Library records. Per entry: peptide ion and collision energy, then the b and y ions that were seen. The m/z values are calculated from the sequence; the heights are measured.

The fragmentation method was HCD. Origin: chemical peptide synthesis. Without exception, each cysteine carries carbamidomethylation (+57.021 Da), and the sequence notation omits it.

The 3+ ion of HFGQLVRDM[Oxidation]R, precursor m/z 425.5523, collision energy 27
175.119, 7 "y1";
285.135, 46 "b2";
322.154, 61 "y2";
419.738, 3 "b7++";
437.181, 3 "y3";
470.215, 11 "b4";
477.251, 100 "b8++";
495.761, 57 "y8++";
550.769, 3 "b9++";
569.295, 96 "y9++";
583.299, 9 "b5"

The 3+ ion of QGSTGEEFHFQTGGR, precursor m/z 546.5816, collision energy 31
175.119, 4 "y1";
186.087, 5 "b2";
232.140, 1 "y2";
273.119, 3 "b3";
289.162, 8 "y3";
333.172, 2 "y6++";
390.210, 20 "y4";
401.701, 38 "y7++";
475.236, 30 "y8++";
518.268, 33 "y5";
539.757, 23 "y9++";
604.278, 23 "y10++";
624.768, 3 "b11++";
632.789, 100 "y11++";
665.337, 67 "y6";
683.313, 23 "y12++";
726.829, 16 "y13++";
755.339, 17 "y14++";
802.395, 25 "y7";
949.464, 9 "y8";
1078.506, 4 "y9"

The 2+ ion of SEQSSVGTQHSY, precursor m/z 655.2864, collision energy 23
217.082, 28 "b2";
269.113, 4 "y2";
345.140, 29 "b3";
406.172, 10 "y3";
432.173, 17 "b4";
519.205, 9 "b5";
521.233, 2 "b10++";
534.231, 7 "y4";
547.249, 66 "y10++";
564.749, 7 "b11++";
611.770, 3 "y11++";
618.273, 14 "b6";
635.278, 16 "y5";
675.294, 7 "b7";
692.300, 100 "y6";
776.342, 2 "b8";
791.368, 34 "y7";
878.400, 29 "y8";
904.401, 1 "b9";
965.432, 51 "y9";
1041.460, 3 "b10";
1093.491, 15 "y10"

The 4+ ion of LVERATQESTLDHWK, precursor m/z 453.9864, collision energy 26
147.113, 8 "y1";
213.160, 17 "b2";
235.629, 4 "y3++";
293.143, 2 "y4++";
333.192, 10 "y2";
349.685, 5 "y5++";
400.208, 7 "y6++";
443.725, 13 "y7++";
464.248, 3 "b8++";
470.251, 9 "y3";
491.248, 5 "y12+++";
508.246, 5 "y8++";
534.262, 100 "y13+++";
556.278, 2 "b14+++";
567.285, 75 "y14+++";
585.278, 18 "y4";
670.388, 2 "b6";
698.362, 16 "y5";
798.447, 1 "b7";
799.410, 16 "y6";
800.889, 2 "y13++";
886.442, 12 "y7";
1015.484, 4 "y8"

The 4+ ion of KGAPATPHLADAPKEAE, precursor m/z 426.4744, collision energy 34
148.060, 91 "y1";
186.124, 10 "b2";
219.098, 5 "y2";
257.161, 32 "b3";
287.148, 33 "y5++";
354.214, 15 "b4";
380.709, 78 "b8++";
393.200, 2 "y11+++";
425.251, 35 "b5";
437.251, 23 "b9++";
472.240, 1 "y9++";
472.769, 16 "b10++";
476.235, 15 "y4";
495.600, 5 "b15+++";
519.279, 6 "b16+++";
526.298, 16 "b6";
530.283, 100 "b11++";
540.770, 2 "y10++";
565.801, 27 "b12++";
573.288, 30 "y5";
589.296, 4 "y11++";
614.328, 5 "b13++";
623.351, 11 "b7";
678.375, 1 "b14++";
760.410, 11 "b8";
1130.595, 4 "b12"

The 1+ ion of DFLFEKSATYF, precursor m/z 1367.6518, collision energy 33
263.103, 73 "b2";
329.150, 3 "y2";
376.187, 100 "b3";
523.255, 24 "b4";
652.298, 14 "b5";
716.361, 15 "y6";
780.393, 3 "b6";
845.404, 4 "y7";
867.425, 18 "b7";
938.462, 6 "b8";
992.472, 2 "y8";
1039.510, 3 "b9";
1202.573, 1 "b10"